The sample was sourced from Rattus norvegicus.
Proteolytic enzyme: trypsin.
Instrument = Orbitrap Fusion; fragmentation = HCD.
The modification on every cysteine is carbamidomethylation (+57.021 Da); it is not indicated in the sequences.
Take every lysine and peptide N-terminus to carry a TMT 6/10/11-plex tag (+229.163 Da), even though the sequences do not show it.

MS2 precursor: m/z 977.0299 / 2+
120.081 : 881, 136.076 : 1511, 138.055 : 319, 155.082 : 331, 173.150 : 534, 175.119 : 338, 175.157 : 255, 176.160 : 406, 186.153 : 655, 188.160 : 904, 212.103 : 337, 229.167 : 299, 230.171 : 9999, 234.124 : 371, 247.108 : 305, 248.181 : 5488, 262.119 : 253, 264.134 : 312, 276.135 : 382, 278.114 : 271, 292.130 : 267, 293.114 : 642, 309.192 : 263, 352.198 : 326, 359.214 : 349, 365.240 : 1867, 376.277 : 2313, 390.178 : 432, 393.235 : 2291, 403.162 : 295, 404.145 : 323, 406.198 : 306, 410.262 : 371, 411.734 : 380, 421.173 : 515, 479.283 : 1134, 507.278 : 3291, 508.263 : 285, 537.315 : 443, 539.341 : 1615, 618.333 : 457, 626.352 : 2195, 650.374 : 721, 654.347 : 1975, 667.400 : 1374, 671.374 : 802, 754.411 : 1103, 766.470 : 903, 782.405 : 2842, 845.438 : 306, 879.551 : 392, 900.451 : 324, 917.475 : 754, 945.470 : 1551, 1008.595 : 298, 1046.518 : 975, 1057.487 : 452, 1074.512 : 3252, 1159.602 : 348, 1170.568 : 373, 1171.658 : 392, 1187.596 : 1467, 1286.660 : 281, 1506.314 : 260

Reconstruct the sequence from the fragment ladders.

The precursor appears at m/z 977.0299 with charge 2+; its neutral mass is 1952.045 Da.

Starting from water plus a proton (19.018), the y series reads from the C-terminus:
y1 376.277: +357.259 = K(+229.16)
y2 539.341: +163.064 = Y
y3 667.400: +128.059 = Q
y4 766.470: +99.070 = V
y5 879.551: +113.081 = L/I
y6 1008.595: +129.044 = E
y7 1171.658: +163.063 = Y
Interval from the last y ion to the full peptide (MH+): 781.39 = an unresolved gap

b series, reading in from the N-terminus, initial value a proton (1.007):
b1 393.235: +392.228 = Y with the terminal +229.16
b2 507.278: +114.043 = N
b3 654.347: +147.069 = F
b4 782.405: +128.058 = Q
b5 945.470: +163.065 = Y
b6 1074.512: +129.042 = E
b7 1187.596: +113.084 = L/I
b8 1286.660: +99.064 = V
Subtract the last b ion from the whole peptide (MH+, less water): 648.38 = an unresolved gap

The peptide YNFQYELVQYK is the match, with a theoretical mass of 1952.045 Da. The steps do not tell L from I, so the letters chosen there are not shown by the ladders.

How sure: near certain
Assigned peaks:
immonium F: 120.081
immonium Y: 136.076
whole tag: 230.171
internal NF-CO: 234.124
internal NF: 262.119
internal QY-CO: 264.134
internal FQ: 276.135
internal QY: 292.130
internal YE: 293.114
a1: 365.240
y1: 376.277
internal NFQ: 390.178
b1: 393.235
internal QYE-H2O: 403.162
internal YEL: 406.198
internal QYE: 421.173
a2: 479.283
b2: 507.278
y2: 539.341
a3: 626.352
b3: 654.347
y3: 667.400
a4: 754.411
y4: 766.470
b4: 782.405
y5: 879.551
a5: 917.475
b5: 945.470
y6: 1008.595
a6: 1046.518
b6-NH3: 1057.487
b6: 1074.512
a7: 1159.602
b7-NH3: 1170.568
y7: 1171.658
b7: 1187.596
b8: 1286.660